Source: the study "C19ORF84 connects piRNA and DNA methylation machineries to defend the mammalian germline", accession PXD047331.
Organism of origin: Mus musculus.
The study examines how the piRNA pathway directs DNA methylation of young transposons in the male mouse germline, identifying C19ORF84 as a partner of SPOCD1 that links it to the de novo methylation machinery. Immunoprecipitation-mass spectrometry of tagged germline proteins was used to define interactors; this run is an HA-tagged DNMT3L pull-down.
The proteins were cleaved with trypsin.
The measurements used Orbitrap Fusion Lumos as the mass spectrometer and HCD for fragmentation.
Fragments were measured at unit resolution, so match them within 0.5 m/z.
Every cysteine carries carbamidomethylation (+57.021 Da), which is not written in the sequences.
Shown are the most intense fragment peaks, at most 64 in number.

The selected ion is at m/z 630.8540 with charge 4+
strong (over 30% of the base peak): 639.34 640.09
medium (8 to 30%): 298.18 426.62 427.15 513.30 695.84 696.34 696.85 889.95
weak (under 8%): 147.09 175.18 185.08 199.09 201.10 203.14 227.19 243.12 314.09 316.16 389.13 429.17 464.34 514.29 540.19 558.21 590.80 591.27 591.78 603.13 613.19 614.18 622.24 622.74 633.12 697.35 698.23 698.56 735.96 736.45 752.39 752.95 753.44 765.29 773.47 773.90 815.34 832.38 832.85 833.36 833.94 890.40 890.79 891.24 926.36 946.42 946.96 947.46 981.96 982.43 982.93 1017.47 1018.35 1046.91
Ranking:
1. TTLLEALDCILPPTRPTDKPLR, 0.99
Mods: only the fixed ones; Error: +3.5 ppm; Cleavages seen: 9 of 21; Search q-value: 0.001; From protein: Elongation factor 1-alpha 1 (Eef1a1, P10126); Location: 226-247; Species: Mus musculus; Observed mass: 2519.387 Da; Cleavage: one end was not made by the enzyme; Residues the ladder does not order: A6-L7, D8-C9, P12-D18, K19-R22
Fragment assignments: b(2)-H2O+ = 185.08; b(2)+ = 203.14; b(3)-H2O+ = 298.18; b(3)+ = 316.16; y(11)+++ = 426.62; b(4)+ = 429.17; y(4)+ = 513.30; b(5)+ = 558.21; y(11)++ = 639.34; y(12)++ = 695.84; y(15)++ = 889.95; b(9)+ = 1017.47